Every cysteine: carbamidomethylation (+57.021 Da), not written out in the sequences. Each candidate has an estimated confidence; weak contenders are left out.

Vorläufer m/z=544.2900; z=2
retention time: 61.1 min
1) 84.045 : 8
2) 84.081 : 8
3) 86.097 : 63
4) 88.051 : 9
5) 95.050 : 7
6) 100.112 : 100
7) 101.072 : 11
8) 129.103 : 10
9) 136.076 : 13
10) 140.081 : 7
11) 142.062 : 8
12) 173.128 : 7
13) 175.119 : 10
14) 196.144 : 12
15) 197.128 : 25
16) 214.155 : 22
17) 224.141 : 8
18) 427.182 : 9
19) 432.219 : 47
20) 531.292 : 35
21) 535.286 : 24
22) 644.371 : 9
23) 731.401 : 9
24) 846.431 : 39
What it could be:
* QLDSLVGAER - 0.99
Modified residues: none
Molecular formula: C45H78N14O17
Calculated monoisotopic mass: 1086.5669 Da
Matched intensity: 59%
Cleavages seen: 6 of 9
From protein: Uncharacterized protein (CHLRE_13g579550v5, A8HTQ3)
Ions assigned:
175.119 y1
432.219 y4
531.292 y5
644.371 y6
731.401 y7
846.431 y8
224.141 b2-18
427.182 b4-17
101.072 a1
214.155 a2
535.286 prec-18^2
84.045 immonium E-18
86.097 immonium L/I

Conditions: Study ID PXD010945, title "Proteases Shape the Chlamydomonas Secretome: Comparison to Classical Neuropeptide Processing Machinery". The specimen is from Chlamydomonas reinhardtii. Experimental condition: material: soluble secretome of mating gametes; extract: SDS-PAGE gel slice, tryptic digest. Proteins were proteolysed with trypsin. MS/MS acquired on Orbitrap Fusion.